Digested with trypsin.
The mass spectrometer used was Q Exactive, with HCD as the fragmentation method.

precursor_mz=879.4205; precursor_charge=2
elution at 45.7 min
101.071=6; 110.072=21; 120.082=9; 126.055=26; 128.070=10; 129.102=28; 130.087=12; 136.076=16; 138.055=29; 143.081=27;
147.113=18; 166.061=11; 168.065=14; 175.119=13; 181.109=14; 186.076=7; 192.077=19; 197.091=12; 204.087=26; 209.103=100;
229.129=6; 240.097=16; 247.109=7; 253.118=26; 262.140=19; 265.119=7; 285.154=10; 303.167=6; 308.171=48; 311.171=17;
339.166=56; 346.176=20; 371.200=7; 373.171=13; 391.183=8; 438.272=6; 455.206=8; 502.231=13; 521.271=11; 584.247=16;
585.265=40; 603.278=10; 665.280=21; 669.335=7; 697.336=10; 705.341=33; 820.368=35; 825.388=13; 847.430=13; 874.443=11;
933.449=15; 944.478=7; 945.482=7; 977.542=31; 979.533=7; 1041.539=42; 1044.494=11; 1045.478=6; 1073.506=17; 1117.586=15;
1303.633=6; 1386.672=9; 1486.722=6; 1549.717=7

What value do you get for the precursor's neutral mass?
Multiplying (m/z − 1.00728) by 2 gives a neutral mass of 1756.826 Da.

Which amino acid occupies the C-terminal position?
Lysine, symbol K.

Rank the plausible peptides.
AHVM[+15.9949]EIQLN[+0.9840]GGSIEDK
Confidence: 99%

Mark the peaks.
mz,ion
101.071,imm(Q)
110.072,imm(H)
129.102,y1-H2O
130.087,y1-NH3
147.113,y1
181.109,a2
209.103,b2
262.140,y2
308.171,b3
373.171,y3-H2O
391.183,y3
455.206,b4
584.247,b5
669.335,a6
697.336,b6
705.341,y7
820.368,y8
825.388,b7
933.449,y9
1044.494,y10-NH3
1303.633,y12
1386.672,y13-CH4SO

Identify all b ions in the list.
b2, b3, b4, b5, b6 and b7.

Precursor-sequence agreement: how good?
That is an error of -2.1 ppm, since the calculated m/z is 879.4224.